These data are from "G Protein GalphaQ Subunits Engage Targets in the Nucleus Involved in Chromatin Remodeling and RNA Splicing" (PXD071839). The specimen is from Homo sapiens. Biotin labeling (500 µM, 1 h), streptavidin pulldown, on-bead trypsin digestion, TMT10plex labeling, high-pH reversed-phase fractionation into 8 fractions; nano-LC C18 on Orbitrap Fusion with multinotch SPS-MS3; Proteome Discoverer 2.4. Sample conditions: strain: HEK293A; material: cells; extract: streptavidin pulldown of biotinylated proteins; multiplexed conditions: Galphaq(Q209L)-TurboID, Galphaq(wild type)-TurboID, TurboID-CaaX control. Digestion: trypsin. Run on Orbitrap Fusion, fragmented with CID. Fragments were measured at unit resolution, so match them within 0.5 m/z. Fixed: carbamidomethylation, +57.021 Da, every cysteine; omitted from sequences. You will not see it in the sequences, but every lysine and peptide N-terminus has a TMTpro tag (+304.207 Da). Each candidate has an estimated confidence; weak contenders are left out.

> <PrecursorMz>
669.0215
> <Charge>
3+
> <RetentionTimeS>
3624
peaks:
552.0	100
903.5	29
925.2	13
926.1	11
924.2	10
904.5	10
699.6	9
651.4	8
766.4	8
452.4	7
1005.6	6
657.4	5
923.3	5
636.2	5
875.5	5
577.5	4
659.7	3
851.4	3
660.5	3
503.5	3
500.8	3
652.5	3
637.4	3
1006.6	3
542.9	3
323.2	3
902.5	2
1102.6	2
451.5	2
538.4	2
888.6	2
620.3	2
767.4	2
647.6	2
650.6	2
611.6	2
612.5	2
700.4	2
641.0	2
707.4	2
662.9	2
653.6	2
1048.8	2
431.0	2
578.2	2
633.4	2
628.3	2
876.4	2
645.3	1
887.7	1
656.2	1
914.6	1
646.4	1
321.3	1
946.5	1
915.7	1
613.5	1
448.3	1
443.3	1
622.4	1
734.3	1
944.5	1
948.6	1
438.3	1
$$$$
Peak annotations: 451.5 -> y1 +K; 538.4 -> y2 +S; 851.4 -> y5 +PSE; 1005.6 -> y7 +PG; 503.5 -> y7^2+; 1102.6 -> y8 +P; 552.0 -> y8^2+; 766.4 -> b5; 903.5 -> b6 +H; 452.4 -> b6^2+; 500.8 -> b7^2+ +P; 542.9 -> y8-H2O^2+; 875.5 -> a6; 767.4 -> b5 iso1; 904.5 -> b6 iso1; 1006.6 -> y7 iso1
Peptide call: SASSEHPPGPSESK (almost certain, 99%)
Calculated monoisotopic mass: 2004.0409 Da; Share of listed intensity explained: 57%; Bond coverage: 6 of 13; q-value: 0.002; Taxon: Homo sapiens; Precursor neutral mass: 2004.043 Da; Order not shown by the fragments: S1-E5, P8-G9, P10-E12